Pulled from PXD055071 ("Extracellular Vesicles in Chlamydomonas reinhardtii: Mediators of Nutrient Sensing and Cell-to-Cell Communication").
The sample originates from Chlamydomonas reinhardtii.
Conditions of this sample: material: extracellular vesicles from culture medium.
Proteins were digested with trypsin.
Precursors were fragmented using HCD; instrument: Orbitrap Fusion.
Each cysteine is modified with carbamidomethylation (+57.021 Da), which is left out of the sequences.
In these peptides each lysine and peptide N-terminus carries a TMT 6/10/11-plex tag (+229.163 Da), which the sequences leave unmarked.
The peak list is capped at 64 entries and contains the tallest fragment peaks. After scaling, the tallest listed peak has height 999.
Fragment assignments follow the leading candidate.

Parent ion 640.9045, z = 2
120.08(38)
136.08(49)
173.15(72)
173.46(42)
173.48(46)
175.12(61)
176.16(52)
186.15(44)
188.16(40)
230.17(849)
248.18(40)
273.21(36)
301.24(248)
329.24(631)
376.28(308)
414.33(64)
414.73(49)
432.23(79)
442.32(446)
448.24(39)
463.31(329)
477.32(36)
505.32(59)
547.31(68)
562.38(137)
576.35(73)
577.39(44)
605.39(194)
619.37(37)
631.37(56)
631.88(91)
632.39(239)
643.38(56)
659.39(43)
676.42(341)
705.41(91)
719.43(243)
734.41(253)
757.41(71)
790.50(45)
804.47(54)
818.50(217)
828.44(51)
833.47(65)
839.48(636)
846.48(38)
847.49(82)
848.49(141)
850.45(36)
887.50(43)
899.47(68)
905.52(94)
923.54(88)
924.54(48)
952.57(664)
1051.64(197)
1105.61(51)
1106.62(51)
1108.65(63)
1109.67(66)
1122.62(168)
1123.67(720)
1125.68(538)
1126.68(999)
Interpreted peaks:
136.08  Imm-Y
230.17  intact tag
301.24  a1
329.24  b1
376.28  y1
414.33  a2
442.32  b2
463.31  y2
562.38  y3
605.39  b3
632.39  p-NH3++
659.39  y4-NH3
676.42  y4
719.43  b4
790.50  a5
818.50  b5
839.48  y5
952.57  y6
Hits:
* VLYNVSK - 50%
* VIYNVSK - 50%
Neutral mass: 1279.794 Da